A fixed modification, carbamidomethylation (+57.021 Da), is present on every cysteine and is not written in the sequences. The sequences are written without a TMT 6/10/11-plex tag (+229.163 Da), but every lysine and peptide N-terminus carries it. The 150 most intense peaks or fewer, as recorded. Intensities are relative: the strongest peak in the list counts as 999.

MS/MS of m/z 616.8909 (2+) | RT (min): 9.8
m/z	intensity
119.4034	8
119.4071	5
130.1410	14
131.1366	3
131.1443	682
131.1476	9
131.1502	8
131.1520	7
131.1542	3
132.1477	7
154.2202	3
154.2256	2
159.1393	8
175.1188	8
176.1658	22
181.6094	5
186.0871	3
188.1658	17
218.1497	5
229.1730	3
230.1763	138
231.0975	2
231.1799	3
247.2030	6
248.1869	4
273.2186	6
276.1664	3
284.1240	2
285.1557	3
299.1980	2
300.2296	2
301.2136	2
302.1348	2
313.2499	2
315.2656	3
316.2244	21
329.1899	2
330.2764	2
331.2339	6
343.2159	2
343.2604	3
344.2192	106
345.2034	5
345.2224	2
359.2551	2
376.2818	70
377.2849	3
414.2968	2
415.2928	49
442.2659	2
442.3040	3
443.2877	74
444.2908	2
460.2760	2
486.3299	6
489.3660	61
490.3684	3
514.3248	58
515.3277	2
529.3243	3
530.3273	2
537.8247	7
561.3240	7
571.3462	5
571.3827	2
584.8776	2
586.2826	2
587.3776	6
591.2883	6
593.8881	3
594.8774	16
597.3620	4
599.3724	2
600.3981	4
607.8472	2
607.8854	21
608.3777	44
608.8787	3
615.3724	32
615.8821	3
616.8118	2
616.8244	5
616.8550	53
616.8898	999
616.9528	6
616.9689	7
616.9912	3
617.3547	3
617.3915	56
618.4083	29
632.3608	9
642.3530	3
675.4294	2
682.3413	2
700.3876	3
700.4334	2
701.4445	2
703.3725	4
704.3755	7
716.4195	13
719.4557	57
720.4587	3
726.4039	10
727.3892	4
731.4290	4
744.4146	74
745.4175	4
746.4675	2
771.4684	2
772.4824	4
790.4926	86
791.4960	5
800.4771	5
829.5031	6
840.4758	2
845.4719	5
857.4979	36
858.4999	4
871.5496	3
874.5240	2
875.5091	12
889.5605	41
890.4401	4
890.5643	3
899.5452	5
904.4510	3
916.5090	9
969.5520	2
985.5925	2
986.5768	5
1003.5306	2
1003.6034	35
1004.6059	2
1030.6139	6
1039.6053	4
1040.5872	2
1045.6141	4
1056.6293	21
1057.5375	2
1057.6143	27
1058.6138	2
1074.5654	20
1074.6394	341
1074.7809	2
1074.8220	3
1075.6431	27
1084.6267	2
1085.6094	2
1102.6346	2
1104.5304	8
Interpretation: NVATELK - 95%
Modified residues: only the fixed ones
Chemical formula: C49[13C]8H99N11[15N]2O16
Precursor error: +10.6 ppm
Share of listed intensity explained: 69%
Bond coverage: 5 of 6
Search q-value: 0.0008
Specificity: one end was not made by the enzyme
Stretches of unproven order: T4-E5
Annotation: 376.2818 y1+ | 489.3660 y2+ | 719.4557 y4+ | 790.4926 y5+ | 889.5605 y6+ | 344.2192 b1+ | 443.2877 b2+ | 514.3248 b3+ | 744.4146 b5+ | 857.4979 b6+ | 359.2551 y1-NH3+ | 600.3981 y3-H2O+ | 701.4445 y4-H2O+ | 772.4824 y5-H2O+ | 871.5496 y6-H2O+ | 597.3620 b4-H2O+ | 726.4039 b5-H2O+ | 727.3892 b5-NH3+ | 840.4758 b6-NH3+ | 316.2244 a1+ | 415.2928 a2+ | 486.3299 a3+ | 716.4195 a5+ | 829.5031 a6+ | 607.8854 parent-H2O++ | 608.3777 parent-NH3++ | 616.8898 parent++ | 231.0975 int(TE) | 130.1410 tag reporter | 131.1366 tag reporter | 131.1443 tag reporter | 131.1476 tag reporter | 131.1502 tag reporter | 131.1520 tag reporter | 345.2224 b1+ iso1 | 377.2849 y1+ iso1 | 444.2908 b2+ iso1 | 490.3684 y2+ iso1 | 515.3277 b3+ iso1 | 608.8787 parent-NH3++ iso1 | 720.4587 y4+ iso1 | 745.4175 b5+ iso1 | 791.4960 y5+ iso1 | 858.4999 b6+ iso1 | 890.5643 y6+ iso1

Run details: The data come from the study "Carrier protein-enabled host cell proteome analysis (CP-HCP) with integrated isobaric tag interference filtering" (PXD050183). The sample analysed here came from Escherichia coli. Experimental condition: strain: DH5-alpha; material: cell lysate digest; medium: LB broth. Proteins were subjected to digestion with trypsin. Fragmentation by HCD; spectra measured on Orbitrap Fusion.